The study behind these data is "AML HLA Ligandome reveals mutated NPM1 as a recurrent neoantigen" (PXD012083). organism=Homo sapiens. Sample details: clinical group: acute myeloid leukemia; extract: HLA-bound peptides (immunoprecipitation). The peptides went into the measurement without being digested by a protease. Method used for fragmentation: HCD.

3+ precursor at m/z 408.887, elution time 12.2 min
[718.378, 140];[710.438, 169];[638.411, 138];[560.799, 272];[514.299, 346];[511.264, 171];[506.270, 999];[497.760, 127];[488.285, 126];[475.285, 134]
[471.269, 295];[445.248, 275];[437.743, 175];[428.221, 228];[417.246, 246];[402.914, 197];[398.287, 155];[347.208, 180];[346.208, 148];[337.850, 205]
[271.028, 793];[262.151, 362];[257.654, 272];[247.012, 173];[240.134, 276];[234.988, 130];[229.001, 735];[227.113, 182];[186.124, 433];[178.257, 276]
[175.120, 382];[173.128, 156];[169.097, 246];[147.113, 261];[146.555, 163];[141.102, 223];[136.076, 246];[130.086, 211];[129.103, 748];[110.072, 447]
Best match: NVHRTEAIER, probability 99%
Molecular formula: C50H85N19O17
Monoisotopic mass: 1223.6371 Da
Explained intensity: 29%
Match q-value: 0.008
Protein match: Mothers against decapentaplegic homolog 4 (SMAD4, Q13485)
Protein positions: 369-378
Species: Homo sapiens
Precursor neutral mass: 1223.639 Da
Order not shown by the fragments: N1-V2, T5-E6, I8-E9
Annotated peaks:
[718.378, 140] [y6];[710.438, 169] [none];[638.411, 138] [none];[560.799, 272] [none];[514.299, 346] [none];[511.264, 171] [none];[506.270, 999] [y8++];[497.760, 127] [y8-NH3++];[488.285, 126] [y4];[475.285, 134] [none]
[471.269, 295] [none];[445.248, 275] [none];[437.743, 175] [y7++];[428.221, 228] [none];[417.246, 246] [y3];[402.914, 197] [none];[398.287, 155] [none];[347.208, 180] [none];[346.208, 148] [none];[337.850, 205] [y8+++]
[271.028, 793] [none];[262.151, 362] [none];[257.654, 272] [none];[247.012, 173] [none];[240.134, 276] [none];[234.988, 130] [none];[229.001, 735] [none];[227.113, 182] [none];[186.124, 433] [a2];[178.257, 276] [none]
[175.120, 382] [y1];[173.128, 156] [none];[169.097, 246] [none];[147.113, 261] [none];[146.555, 163] [none];[141.102, 223] [none];[136.076, 246] [none];[130.086, 211] [none];[129.103, 748] [none];[110.072, 447] [immonium H]
Probable second peptide in the scan: RLKPTNPAAQK (3+), giving y1 147.11, y3 346.21, b3 398.29, y5 514.30, b6 710.44